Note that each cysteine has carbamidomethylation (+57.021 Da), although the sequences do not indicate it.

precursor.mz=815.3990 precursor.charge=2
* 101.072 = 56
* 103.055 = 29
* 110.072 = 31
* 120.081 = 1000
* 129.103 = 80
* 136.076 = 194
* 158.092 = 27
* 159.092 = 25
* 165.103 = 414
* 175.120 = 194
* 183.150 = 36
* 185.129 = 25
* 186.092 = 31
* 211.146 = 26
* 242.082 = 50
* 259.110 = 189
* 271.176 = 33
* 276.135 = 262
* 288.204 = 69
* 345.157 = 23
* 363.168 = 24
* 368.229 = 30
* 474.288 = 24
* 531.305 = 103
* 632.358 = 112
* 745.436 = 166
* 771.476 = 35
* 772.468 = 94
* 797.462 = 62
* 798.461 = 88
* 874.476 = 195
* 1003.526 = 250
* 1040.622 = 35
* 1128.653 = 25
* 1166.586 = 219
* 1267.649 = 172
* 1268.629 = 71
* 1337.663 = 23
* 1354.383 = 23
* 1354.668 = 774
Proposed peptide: FQSTYEELTGWLR
Confidence: confident
PTMs: none
Chemical formula: C75H108N18O23
Precursor error: -0.0 ppm
Intensity explained: 77%
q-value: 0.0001
Source protein: Microtubule-actin cross-linking factor 1, isoforms 6/7 (MACF1, O94854)
Organism: Homo sapiens
Neutral mass: 1628.783 Da
Residues the ladder does not order: F1-Q2
Explained peaks: 101.072 -> Q immonium | 120.081 -> F immonium | 136.076 -> Y immonium | 158.092 -> y1-17 | 159.092 -> W immonium | 175.120 -> y1 | 259.110 -> b2-17 | 271.176 -> y2-17 | 276.135 -> b2 | 288.204 -> y2 | 345.157 -> b3-18 | 363.168 -> b3 | 474.288 -> y3 | 531.305 -> y4 | 632.358 -> y5 | 745.436 -> y6 | 874.476 -> y7 | 1003.526 -> y8 | 1166.586 -> y9 | 1267.649 -> y10 | 1354.668 -> y11

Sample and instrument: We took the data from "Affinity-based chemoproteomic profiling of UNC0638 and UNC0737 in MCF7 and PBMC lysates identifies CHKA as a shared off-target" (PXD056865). The sample was prepared from Homo sapiens. Affinity-based chemoproteomics was used to find protein targets of the G9a/GLP inhibitor UNC0638 and its inactive control UNC0737. A biotinylated UNC0638 analogue on streptavidin beads enriched binders from MCF7 or PBMC lysates pre-incubated with DMSO, UNC0638 or UNC0737 as competitors. Recorded for this sample: strain: MCF7; material: whole cell lysate; extract: affinity pull-down on immobilised UNC0965 (biotinylated UNC0638). The digestion used trypsin. Instrument used: Q Exactive. Processing: isotope clusters collapsed and converted to charge 1; other peaks left as measured.